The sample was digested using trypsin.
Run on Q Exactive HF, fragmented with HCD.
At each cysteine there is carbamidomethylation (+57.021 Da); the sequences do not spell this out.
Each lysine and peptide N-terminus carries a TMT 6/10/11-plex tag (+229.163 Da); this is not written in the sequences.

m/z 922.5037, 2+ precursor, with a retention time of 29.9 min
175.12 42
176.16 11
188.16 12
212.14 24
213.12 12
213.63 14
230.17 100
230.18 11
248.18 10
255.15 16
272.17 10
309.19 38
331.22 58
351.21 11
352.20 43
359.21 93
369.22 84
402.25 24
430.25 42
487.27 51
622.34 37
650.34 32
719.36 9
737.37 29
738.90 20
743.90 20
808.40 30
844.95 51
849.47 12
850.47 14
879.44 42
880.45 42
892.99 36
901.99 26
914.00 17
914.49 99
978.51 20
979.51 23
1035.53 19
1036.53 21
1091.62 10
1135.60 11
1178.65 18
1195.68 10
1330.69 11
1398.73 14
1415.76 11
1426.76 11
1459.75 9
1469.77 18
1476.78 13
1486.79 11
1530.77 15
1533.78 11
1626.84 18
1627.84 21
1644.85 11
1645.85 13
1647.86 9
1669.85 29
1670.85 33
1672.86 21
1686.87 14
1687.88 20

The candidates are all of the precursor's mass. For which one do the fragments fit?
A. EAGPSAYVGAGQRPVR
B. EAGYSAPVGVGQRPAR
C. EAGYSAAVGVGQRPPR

Choice C, EAGYSAAVGVGQRPPR.

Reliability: high, 99%
Peak labels: 175.12 [y1]; 272.17 [y2]; 369.22 [y3]; 359.21 [b1]; 430.25 [b2]; 487.27 [b3]; 650.34 [b4]; 737.37 [b5]; 808.40 [b6]; 879.44 [b7]; 978.51 [b8]; 1035.53 [b9]; 255.15 [y2-NH3]; 351.21 [y3-H2O]; 352.20 [y3-NH3]; 849.47 [y8-NH3]; 719.36 [b5-H2O]; 331.22 [a1]; 402.25 [a2]; 622.34 [a4]; 230.17 [cleaved tag]; 880.45 [b7 13C]; 979.51 [b8 13C]; 1036.53 [b9 13C]